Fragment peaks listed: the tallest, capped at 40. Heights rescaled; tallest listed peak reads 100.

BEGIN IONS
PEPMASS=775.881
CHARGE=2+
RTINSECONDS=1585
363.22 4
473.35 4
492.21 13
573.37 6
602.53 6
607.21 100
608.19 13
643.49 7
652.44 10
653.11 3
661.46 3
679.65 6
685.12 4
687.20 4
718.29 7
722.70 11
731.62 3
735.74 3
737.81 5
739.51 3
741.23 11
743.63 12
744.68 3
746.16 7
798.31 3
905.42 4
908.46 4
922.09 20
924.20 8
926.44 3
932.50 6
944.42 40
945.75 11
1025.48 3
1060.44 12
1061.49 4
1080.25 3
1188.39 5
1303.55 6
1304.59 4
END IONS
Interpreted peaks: y3 (363.22), y6 (718.29), y8 (944.42), b3 (492.21), b4 (607.21), b7 (932.50), b8 (1060.44), b9 (1188.39), b10 (1303.55), b10++ (652.44), y8-H2O (926.44), b5-NH3 (687.20), b4 isotope (608.19), b8 isotope (1061.49), b10 isotope (1304.59)
Best candidate: [Carbamidomethyl]-RYDDPEVQKDTK 55%; else RYD[Carbamidomethyl]DPEVQKDTK 10%
These differ only in where the modification sits.

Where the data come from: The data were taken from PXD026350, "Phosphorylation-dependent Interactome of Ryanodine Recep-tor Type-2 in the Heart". The sample analysed here came from Mus musculus. The sample: material: heart ventricle lysate. Proteolysis: trypsin. Setup: LTQ Orbitrap Discovery, CID. Expect fragment mass errors of up to 0.5 m/z.